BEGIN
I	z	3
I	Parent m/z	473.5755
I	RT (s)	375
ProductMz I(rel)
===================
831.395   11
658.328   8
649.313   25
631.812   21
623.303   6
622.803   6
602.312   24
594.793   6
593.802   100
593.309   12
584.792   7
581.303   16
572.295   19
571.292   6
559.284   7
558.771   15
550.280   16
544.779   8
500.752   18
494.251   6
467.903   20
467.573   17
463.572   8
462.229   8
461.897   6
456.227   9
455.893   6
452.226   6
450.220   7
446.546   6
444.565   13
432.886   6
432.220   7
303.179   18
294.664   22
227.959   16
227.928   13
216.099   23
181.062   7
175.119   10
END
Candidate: SQSVTRGDREQR (0.90)
Modifications: none | Molecular formula: C54H95N23O22 | Calculated monoisotopic mass: 1417.7022 Da | Share of listed intensity explained: 63% | Backbone bonds with an ion: 6 of 11
Fragment ions: 175.119 -> y1 +R, 303.179 -> y2 +Q, 432.220 -> y3 +E, 294.664 -> y4^2+ +R, 602.312 -> y10^2+, 444.565 -> y11^3+ +Q, 216.099 -> b2 +SQ, 831.395 -> b8, 494.251 -> b9^2+ +R, 558.771 -> b10^2+ +E, 622.803 -> b11^2+ +Q, 571.292 -> y4-NH3, 450.220 -> y7-NH3^2+, 500.752 -> y8-NH3^2+, 550.280 -> y9-NH3^2+, 593.309 -> y10-H2O^2+, 593.802 -> y10-NH3^2+, 467.573 -> prec-H2O^3+, 467.903 -> prec-NH3^3+, 623.303 -> b11^2+ isotope

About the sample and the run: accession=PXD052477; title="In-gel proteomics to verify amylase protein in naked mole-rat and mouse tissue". Species in the dataset: Mus musculus and Heterocephalus glaber. Sample details: extract: in-gel tryptic digest. Digestion was done with trypsin. Note that the data were acquired on Orbitrap Exploris 480 with HCD fragmentation.